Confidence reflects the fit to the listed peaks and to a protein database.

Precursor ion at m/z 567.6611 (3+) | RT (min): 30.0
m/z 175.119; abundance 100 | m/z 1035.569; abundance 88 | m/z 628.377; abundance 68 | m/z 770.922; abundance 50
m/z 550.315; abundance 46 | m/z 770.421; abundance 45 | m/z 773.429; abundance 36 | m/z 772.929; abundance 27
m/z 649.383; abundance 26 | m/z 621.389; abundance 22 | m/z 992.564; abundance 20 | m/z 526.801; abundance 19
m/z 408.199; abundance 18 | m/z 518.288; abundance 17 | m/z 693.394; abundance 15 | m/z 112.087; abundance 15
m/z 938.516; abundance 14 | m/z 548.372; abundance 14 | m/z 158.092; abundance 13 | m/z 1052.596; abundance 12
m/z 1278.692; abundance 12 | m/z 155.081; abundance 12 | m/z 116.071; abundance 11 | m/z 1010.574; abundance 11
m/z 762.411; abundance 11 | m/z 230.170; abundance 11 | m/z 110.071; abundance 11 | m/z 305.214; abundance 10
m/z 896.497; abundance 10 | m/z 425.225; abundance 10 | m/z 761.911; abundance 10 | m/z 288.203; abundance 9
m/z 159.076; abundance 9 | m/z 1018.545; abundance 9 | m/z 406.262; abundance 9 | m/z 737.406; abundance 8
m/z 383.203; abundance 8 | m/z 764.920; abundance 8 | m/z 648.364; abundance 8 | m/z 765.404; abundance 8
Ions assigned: 175.119 y(1), 288.203 y(2), 628.377 y(6), 1052.596 y(10), 526.801 y(10) 2+, 648.364 y(13) 2+, 406.262 b(1), 550.315 b(3), 649.383 b(4), 158.092 y(1)-NH3, 938.516 y(9)-NH3, 1035.569 y(10)-NH3, 518.288 y(10)-NH3 2+, 1278.692 y(13)-NH3, 621.389 a(4), 155.081 int PG, 425.225 int PGNR, 112.087 imm(R-NH3), 305.214 whole tag
Match: [+304.2071]-TSGVPGNRPGSVIR 0.90
PTMs: a TMTpro tag on the N-terminus; Molecular formula: C66[13C]7H126N22[15N]2O22; Monoisotopic mass: 1699.9654 Da; Cleavages seen: 6 of 13; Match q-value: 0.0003; Protein: C-Jun-amino-terminal kinase-interacting protein 4 (SPAG9, O60271); Protein positions: 1178-1191; Protein's organism: Homo sapiens; Precursor neutral mass: 1699.961 Da

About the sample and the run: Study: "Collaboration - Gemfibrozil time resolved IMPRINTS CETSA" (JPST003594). The specimen is from Homo sapiens. The sample: strain: PC3; fraction: 12. enzyme=trypsin. Note that the data were acquired on Q Exactive with HCD fragmentation.